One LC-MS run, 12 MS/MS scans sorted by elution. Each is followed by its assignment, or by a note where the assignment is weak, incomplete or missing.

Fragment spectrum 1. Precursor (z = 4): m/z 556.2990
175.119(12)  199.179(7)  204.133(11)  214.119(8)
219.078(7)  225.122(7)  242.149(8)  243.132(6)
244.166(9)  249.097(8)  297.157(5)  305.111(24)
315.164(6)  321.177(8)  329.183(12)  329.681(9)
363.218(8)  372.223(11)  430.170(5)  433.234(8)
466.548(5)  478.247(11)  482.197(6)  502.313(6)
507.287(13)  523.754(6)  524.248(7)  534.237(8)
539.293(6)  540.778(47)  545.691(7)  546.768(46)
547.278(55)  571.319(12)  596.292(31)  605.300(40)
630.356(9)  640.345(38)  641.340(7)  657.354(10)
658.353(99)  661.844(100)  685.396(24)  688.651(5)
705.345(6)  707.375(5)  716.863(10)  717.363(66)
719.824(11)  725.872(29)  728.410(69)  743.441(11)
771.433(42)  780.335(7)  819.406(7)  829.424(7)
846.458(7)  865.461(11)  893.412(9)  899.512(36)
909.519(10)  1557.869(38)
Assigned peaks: 175.119 is y(1), 502.313 is y(4), 728.410 is y(6), 865.461 is y(7), 433.234 is y(7)++, 540.778 is y(9)++, 605.300 is y(10)++, 661.844 is y(11)++, 725.872 is y(12)++, 571.319 is b(5), 658.353 is b(6), 329.681 is b(6)++, 771.433 is b(7), 596.292 is y(10)-H2O++, 716.863 is y(12)-H2O++, 717.363 is y(12)-NH3++, 640.345 is b(6)-H2O, 630.356 is a(6), 743.441 is a(7), 225.122 is int LE-H2O, 242.149 is int IQ, 243.132 is int LE, 329.183 is int SIQ, 482.197 is int ESQH
Top candidate: IRTEASIQLESQHPEAQKR selected as M+1
Reliability: very strong
Theoretical neutral mass: 2220.1611 Da
Residues the ladder does not order: I1-A5, S11-Q12, P14-E15, A16-K18

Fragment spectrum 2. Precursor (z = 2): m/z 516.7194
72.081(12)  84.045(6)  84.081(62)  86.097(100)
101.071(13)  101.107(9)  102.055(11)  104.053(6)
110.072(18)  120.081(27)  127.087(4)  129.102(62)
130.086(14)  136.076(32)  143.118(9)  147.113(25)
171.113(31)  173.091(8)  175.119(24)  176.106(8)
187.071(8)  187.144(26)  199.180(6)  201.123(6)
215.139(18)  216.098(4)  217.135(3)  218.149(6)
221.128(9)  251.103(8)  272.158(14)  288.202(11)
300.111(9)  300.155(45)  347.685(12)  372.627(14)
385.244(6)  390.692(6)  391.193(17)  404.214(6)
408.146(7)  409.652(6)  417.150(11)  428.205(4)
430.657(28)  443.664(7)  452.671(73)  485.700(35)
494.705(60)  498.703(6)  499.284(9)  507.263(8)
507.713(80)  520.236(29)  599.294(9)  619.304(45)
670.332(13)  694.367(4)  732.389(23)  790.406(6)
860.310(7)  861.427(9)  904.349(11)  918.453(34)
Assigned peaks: 147.113 is y(1), 218.149 is y(2), 404.214 is y(4), 409.652 is y(7)++, 215.139 is b(2), 129.102 is y(1)-H2O, 130.086 is y(1)-NH3, 201.123 is y(2)-NH3, 272.158 is y(3)-NH3, 187.144 is a(2), 507.713 is p-H2O++, 84.081 is imm. K-NH3, 86.097 is imm. L/I, 101.107 is imm. K, 120.081 is imm. F
Top candidate: TLNDFDAAK + a calcium ion in place of two protons (+37.947 Da) (site open)
Reliability: weak

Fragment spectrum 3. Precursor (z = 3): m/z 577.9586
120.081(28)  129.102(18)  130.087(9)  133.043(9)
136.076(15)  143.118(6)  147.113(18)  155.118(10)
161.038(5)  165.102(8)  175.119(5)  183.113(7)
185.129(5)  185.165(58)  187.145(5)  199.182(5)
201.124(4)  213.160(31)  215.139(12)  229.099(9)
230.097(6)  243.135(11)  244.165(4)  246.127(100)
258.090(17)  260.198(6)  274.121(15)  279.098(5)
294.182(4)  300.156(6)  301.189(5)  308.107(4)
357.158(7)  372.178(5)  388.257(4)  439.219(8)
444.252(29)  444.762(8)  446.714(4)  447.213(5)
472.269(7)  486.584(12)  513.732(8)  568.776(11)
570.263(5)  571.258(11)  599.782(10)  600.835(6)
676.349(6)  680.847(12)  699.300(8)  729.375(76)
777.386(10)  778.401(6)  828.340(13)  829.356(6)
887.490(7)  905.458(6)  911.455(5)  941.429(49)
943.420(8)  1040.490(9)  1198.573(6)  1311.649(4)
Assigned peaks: 147.113 is y(1), 260.198 is y(2), 388.257 is y(4), 887.490 is y(8), 444.252 is y(8)++, 600.835 is y(11)++, 680.847 is y(12)++, 729.375 is y(13)++, 486.584 is y(13)+++, 274.121 is b(2), 943.420 is b(8), 129.102 is y(1)-H2O, 130.087 is y(1)-NH3, 133.043 is a(1), 246.127 is a(2), 357.158 is int PC[Carbamidomethyl]V, 571.258 is int PC[Carbamidomethyl]VVD
Top candidate: C[Carbamidomethyl]LPC[Carbamidomethyl]VVDVRDEGAIK selected as M+1
Reliability: very strong
Theoretical neutral mass: 1729.8491 Da
Residues the ladder does not order: C1-L2, V5-D7, R9-E11, G12-A13

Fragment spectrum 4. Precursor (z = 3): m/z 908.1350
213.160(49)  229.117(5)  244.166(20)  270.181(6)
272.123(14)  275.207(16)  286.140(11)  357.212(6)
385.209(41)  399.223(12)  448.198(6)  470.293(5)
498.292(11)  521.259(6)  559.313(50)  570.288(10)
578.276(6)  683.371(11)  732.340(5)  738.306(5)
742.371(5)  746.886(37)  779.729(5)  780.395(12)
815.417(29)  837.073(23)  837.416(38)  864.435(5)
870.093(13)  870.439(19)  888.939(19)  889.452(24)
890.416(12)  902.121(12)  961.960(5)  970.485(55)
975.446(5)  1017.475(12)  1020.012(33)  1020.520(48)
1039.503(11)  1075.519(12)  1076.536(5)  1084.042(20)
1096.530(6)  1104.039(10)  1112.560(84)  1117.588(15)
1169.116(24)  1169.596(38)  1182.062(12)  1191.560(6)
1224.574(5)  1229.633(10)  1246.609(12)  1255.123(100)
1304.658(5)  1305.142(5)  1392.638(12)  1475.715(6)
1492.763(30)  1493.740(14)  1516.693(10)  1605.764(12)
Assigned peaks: 275.207 is y(2), 559.313 is y(9)++, 1492.763 is y(12), 746.886 is y(12)++, 815.417 is y(13)++, 888.939 is y(14)++, 970.485 is y(15)++, 1020.012 is y(16)++, 1084.042 is y(17)++, 1112.560 is y(18)++, 1255.123 is y(21)++, 1304.658 is y(22)++, 213.160 is b(2), 270.181 is b(3), 385.209 is b(4), 498.292 is b(5), 683.371 is b(7), 1229.633 is b(11), 1475.715 is y(12)-NH3, 961.960 is y(15)-NH3++, 1075.519 is y(17)-NH3++, 1104.039 is y(18)-NH3++, 1246.609 is y(21)-NH3++, 357.212 is a(4), 902.121 is p-NH3+++, 229.117 is int DL, 272.123 is int VGD, 286.140 is int GDL, 448.198 is int YFH, 1020.520 is y(16)++ 13C
Top candidate: LVGDLGQVYFHPYDLRDEESIKK selected as M+1
Reliability: very strong
Theoretical neutral mass: 2720.3810 Da
Residues the ladder does not order: P12-D14, L15-I21

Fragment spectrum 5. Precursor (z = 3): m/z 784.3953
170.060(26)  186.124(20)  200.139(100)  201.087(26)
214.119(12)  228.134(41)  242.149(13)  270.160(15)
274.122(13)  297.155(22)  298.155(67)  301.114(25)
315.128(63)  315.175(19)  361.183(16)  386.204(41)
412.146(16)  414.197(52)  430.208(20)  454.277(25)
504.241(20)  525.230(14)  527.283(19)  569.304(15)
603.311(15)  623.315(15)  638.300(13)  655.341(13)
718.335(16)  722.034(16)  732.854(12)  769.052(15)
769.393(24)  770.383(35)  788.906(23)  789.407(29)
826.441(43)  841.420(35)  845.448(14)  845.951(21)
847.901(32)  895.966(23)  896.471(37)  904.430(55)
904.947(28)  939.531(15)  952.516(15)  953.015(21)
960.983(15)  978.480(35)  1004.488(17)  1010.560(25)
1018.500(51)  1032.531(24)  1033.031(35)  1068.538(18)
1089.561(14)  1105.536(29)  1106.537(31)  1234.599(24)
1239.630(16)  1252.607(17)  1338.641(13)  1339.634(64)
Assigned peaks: 361.183 is y(3), 623.315 is y(5), 770.383 is y(6), 841.420 is y(7), 978.480 is y(8), 1106.537 is y(9), 1234.599 is y(10), 732.854 is y(12)++, 847.901 is y(14)++, 960.983 is y(16)++, 1018.500 is y(17)++, 722.034 is y(18)+++, 430.208 is b(3), 298.155 is b(2)-NH3
Top candidate: WKDLIETMVQQHAFYVGER selected as M+1
Reliability: very strong
Theoretical neutral mass: 2349.1576 Da
Residues the ladder does not order: E6-T7, M8-V9, Y15-V16, G17-R19

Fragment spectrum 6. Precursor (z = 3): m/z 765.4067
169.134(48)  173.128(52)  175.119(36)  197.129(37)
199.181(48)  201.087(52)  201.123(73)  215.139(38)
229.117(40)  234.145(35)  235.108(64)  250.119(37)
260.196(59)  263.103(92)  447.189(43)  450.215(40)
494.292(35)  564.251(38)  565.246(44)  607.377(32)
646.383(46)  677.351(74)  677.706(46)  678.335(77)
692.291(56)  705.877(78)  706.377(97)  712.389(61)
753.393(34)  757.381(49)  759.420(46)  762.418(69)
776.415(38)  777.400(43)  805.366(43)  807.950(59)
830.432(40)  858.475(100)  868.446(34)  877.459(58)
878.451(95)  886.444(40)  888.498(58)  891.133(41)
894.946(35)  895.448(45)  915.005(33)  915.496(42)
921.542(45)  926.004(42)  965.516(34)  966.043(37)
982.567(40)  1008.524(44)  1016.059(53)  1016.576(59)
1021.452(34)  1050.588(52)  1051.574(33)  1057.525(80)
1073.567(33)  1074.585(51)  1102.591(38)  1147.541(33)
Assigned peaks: 260.196 is y(2), 494.292 is y(4), 607.377 is y(5), 921.542 is y(8), 1050.588 is y(9), 646.383 is y(11)++, 807.950 is y(14)++, 858.475 is y(15)++, 915.005 is y(16)++, 1016.059 is y(18)++, 677.706 is y(18)+++, 1073.567 is y(19)++, 263.103 is b(2), 447.189 is b(4)-H2O, 678.335 is b(12)-NH3++, 1008.524 is b(18)-H2O++, 235.108 is a(2)
Top candidate: FDTTITHADKIENSLLSFLK selected as M+1
Reliability: very strong
Theoretical neutral mass: 2292.2002 Da
Residues the ladder does not order: H7-D9, K10-I11, N13-L15, S17-F18, L19-K20

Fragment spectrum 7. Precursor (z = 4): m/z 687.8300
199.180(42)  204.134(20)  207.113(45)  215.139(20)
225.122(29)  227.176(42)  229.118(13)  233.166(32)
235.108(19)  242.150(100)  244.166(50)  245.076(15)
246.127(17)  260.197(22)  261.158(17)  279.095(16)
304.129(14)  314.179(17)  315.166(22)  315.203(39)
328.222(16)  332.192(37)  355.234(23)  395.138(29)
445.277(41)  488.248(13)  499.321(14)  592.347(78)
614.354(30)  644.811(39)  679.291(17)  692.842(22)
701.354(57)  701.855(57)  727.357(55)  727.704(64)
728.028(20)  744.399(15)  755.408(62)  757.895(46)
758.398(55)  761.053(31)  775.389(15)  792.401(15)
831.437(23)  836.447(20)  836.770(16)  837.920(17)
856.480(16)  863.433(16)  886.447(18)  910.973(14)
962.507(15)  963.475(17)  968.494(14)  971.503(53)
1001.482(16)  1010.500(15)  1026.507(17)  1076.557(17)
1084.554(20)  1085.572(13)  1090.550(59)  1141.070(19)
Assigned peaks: 204.134 is y(2), 332.192 is y(3), 445.277 is y(4), 592.347 is y(5), 755.408 is y(6), 886.447 is y(7), 1001.482 is y(8), 235.108 is b(2), 395.138 is b(3), 679.291 is b(6), 314.179 is y(3)-H2O, 315.166 is y(3)-NH3, 1026.507 is y(17)-NH3++, 207.113 is a(2), 355.234 is int QLL
Top candidate: SFC[Carbamidomethyl]LGNVQDAHQLLYDMYFIQGK selected as M+1
Reliability: very strong
Theoretical neutral mass: 2746.2883 Da
Residues the ladder does not order: S1-F2, L4-N6, V7-Y15, G22-K23

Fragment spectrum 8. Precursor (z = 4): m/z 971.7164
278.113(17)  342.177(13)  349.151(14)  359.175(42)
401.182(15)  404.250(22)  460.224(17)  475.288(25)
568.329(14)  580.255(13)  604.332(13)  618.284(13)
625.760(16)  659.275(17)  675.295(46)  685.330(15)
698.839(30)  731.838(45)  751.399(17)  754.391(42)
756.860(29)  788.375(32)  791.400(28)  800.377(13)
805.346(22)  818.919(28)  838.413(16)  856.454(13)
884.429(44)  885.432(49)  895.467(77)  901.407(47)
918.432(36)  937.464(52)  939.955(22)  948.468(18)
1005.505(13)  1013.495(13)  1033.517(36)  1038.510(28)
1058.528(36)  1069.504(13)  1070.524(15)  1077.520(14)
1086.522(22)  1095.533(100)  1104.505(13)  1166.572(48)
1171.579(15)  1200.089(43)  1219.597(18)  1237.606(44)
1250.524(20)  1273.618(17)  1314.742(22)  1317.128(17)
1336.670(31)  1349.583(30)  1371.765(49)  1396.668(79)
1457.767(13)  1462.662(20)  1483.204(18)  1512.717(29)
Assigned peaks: 568.329 is y(4), 754.391 is y(6), 885.432 is y(7), 1013.495 is y(8), 1396.668 is y(12), 698.839 is y(12)++, 791.400 is y(14)++, 884.429 is y(15)++, 948.468 is y(16)++, 1033.517 is y(18)++, 1171.579 is y(20)++, 1200.089 is y(21)++, 1273.618 is y(22)++, 1317.128 is y(23)++, 1069.504 is y(28)+++, 278.113 is b(2), 349.151 is b(3), 805.346 is b(7), 918.432 is b(8), 1086.522 is b(10), 939.955 is y(16)-NH3++, 659.275 is b(6)-NH3, 901.407 is b(8)-NH3, 1058.528 is a(10)
Top candidate: NYANNVELPAYSFGFEGLQWGKPATNQMGEFFVR selected as M+2
Reliability: very strong
Theoretical neutral mass: 3880.8308 Da
Residues the ladder does not order: N1-Y2, N4-V6, P9-A10, F15-E16, G17-L18, G21-K22, P23-N26, G29-E30, F31-R34

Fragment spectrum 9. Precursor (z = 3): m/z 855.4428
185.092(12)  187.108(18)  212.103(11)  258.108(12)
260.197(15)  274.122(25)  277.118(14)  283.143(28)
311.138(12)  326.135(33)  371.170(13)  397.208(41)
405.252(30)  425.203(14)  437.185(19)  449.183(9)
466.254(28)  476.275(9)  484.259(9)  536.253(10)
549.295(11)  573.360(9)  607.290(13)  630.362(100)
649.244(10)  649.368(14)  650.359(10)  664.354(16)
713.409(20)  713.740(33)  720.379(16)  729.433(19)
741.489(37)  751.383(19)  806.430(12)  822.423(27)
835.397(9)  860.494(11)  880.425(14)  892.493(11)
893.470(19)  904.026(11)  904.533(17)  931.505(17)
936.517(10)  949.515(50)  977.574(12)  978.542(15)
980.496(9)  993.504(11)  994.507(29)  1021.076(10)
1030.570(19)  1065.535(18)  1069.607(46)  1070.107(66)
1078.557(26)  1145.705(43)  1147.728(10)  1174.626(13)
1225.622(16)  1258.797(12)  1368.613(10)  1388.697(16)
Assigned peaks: 260.197 is y(2), 630.362 is y(5), 729.433 is y(6), 892.493 is y(7), 949.515 is y(8), 1078.557 is y(9), 1225.622 is y(10), 1388.697 is y(11), 1174.626 is b(12), 931.505 is y(8)-H2O, 466.254 is y(8)-H2O++, 283.143 is int PNA, 371.170 is int PSW, 405.252 is int PPPI, 484.259 is int PSWL, 649.368 is int PPPIPF
Top candidate: GSPPPIPFPNAVYFEGYVPSWLK selected as M+2
Reliability: strong
Theoretical neutral mass: 2561.2995 Da
Residues the ladder does not order: G1-V12, P19-W21, L22-K23

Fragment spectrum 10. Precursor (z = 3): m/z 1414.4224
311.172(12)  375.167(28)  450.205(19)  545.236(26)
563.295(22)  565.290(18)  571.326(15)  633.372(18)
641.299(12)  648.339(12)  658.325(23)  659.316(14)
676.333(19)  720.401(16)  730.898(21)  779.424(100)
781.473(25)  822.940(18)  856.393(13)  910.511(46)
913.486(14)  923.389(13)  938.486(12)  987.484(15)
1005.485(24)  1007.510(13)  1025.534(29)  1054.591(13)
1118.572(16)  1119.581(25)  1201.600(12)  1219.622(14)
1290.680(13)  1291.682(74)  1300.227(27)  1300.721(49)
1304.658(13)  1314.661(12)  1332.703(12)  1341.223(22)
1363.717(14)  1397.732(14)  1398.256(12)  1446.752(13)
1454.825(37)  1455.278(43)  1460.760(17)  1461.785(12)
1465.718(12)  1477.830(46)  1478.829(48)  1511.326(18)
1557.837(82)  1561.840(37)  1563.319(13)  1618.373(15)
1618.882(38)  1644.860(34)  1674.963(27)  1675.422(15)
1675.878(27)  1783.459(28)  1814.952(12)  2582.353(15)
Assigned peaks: 571.326 is y(6), 781.473 is y(8), 910.511 is y(9), 1025.534 is y(10), 1363.717 is y(13), 1460.760 is y(14), 730.898 is y(14)++, 1557.837 is y(15), 779.424 is y(15)++, 1644.860 is y(16), 822.940 is y(16)++, 1814.952 is y(18), 2582.353 is y(25), 1291.682 is y(25)++, 1341.223 is y(26)++, 1397.732 is y(27)++, 1511.326 is y(29)++, 1561.840 is y(30)++, 1618.373 is y(31)++, 1674.963 is y(32)++, 375.167 is b(3), 676.333 is b(6), 1005.485 is b(9), 1118.572 is b(10), 1219.622 is b(11), 1332.703 is b(12), 1446.752 is b(13), 1007.510 is y(10)-H2O, 311.172 is b(3)-CH4SO, 545.236 is b(5)-H2O, 658.325 is b(6)-H2O, 659.316 is b(6)-NH3, 987.484 is b(9)-H2O, 1201.600 is b(11)-H2O, 648.339 is a(6), 1119.581 is b(10) 13C, 1618.882 is y(31)++ 13C
Top candidate: NLM[Oxidation]STLSELITLNIVPIINTNDAVSPPPQIDEPIGGRPGK selected as M+1
Reliability: moderate
Other possibilities: NLM[Oxidation]STLSELITLN[Deamidated]IVPIINTNDAVSPPPQIDEPIGGRPGK [very weak]
The extra dalton could be deamidation or an isotope peak.

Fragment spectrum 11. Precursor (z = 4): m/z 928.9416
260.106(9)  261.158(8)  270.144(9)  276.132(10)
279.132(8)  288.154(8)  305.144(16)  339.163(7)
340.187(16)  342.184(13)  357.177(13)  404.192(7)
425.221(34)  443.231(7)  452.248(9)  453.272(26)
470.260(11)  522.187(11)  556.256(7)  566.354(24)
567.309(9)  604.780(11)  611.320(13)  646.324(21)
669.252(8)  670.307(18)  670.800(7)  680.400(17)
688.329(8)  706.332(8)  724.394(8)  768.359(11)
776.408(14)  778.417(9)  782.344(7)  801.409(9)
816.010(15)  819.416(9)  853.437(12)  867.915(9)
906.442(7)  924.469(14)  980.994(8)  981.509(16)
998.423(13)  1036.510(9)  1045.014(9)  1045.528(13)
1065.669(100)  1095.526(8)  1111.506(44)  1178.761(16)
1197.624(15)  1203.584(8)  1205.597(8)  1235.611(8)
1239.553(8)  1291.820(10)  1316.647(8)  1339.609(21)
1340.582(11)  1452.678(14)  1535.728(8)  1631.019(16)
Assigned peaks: 305.144 is y(3), 646.324 is y(6), 288.154 is b(3), 706.332 is b(7), 819.416 is b(8), 906.442 is b(9), 1235.611 is b(12), 270.144 is b(3)-H2O, 357.177 is b(4)-H2O, 470.260 is b(5)-H2O, 688.329 is b(7)-H2O, 801.409 is b(8)-H2O
Top candidate: SLSSLSMISSIEWMQFQPPAEHSYSELPMLTAN selected as M+1
Reliability: weak

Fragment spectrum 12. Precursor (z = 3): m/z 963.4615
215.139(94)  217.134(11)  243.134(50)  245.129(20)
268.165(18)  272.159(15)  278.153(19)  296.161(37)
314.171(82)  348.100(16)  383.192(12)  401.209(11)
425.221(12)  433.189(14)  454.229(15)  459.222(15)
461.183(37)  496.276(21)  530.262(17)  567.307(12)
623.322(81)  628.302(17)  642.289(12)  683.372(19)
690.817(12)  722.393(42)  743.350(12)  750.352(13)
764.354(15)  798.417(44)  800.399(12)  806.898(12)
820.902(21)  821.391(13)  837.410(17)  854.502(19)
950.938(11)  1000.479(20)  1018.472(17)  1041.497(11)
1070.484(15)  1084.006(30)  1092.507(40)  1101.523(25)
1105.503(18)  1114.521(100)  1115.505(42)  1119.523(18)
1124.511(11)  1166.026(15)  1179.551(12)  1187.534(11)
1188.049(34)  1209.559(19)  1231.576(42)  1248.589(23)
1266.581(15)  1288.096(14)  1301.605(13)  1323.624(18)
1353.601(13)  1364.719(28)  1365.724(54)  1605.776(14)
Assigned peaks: 278.153 is y(2), 425.221 is y(3), 623.322 is y(5), 722.393 is y(6), 837.410 is y(7), 1000.479 is y(8), 1101.523 is y(9), 1248.589 is y(10), 1605.776 is y(13), 1114.521 is y(19)++, 1188.049 is y(20)++, 1231.576 is y(21)++, 1288.096 is y(22)++, 1323.624 is y(23)++, 243.134 is b(2), 314.171 is b(3), 1105.503 is y(19)-H2O++, 1179.551 is y(20)-NH3++, 296.161 is b(3)-H2O, 496.276 is b(5)-H2O, 215.139 is a(2), 217.134 is int FP-CO, 245.129 is int FP, 272.159 is int ALS
Top candidate: EIALSFPTETGVPFLFTYDVPTFMK with a calcium ion in place of two protons (+37.947 Da); the site is not settled
Reliability: strong

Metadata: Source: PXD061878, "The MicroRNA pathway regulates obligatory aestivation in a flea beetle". The origin of the sample is Psylliodes chrysocephalus. Conditions of this sample: material: whole body, adult females (pool of 4). The peptides come from proteins digested with trypsin. The instrument in this experiment was Q Exactive; ions were fragmented by HCD.